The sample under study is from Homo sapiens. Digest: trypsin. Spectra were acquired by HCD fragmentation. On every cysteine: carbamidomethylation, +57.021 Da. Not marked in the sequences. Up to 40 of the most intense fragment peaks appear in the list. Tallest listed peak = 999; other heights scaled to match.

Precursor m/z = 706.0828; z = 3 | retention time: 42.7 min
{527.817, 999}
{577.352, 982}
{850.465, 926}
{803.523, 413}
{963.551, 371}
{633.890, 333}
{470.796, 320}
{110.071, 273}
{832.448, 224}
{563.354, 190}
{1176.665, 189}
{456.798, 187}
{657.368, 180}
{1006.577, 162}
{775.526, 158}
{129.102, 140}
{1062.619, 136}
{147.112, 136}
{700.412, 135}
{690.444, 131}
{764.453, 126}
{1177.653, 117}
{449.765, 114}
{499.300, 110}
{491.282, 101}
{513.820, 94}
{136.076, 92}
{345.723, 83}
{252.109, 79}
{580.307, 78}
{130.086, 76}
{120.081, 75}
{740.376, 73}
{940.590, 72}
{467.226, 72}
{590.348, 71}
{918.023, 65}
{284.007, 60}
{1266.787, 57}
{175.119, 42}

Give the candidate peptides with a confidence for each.
RLLHGLIHNVLPYVGTSVK
Probability correct: 99%

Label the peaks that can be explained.
y(1) 147.112 | y(5) 491.282 | y(6) 590.348 | y(8) 850.465 | y(9) 963.551 | y(10) 1062.619 | y(11) 1176.665 | y(12) 2+ 657.368 | b(5) 577.352 | b(6) 690.444 | b(6) 2+ 345.723 | b(7) 803.523 | b(8) 940.590 | b(8) 2+ 470.796 | b(9) 2+ 527.817 | b(11) 1266.787 | b(11) 2+ 633.890 | y(1)-H2O 129.102 | y(1)-NH3 130.086 | y(8)-H2O 832.448 | a(7) 775.526 | precursor-NH3 3+ 700.412 | internal HN 252.109 | immonium H 110.071 | immonium Y 136.076

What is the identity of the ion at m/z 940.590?
Ion: b(8). m/z: 940.590. Corresponds to the first 8 residues (RLLHGLIH), charge 1+.

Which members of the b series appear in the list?
b5, b6, b7, b8, b9 and b11.

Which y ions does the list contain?
y1, y5, y6, y8, y9, y10, y11 and y12.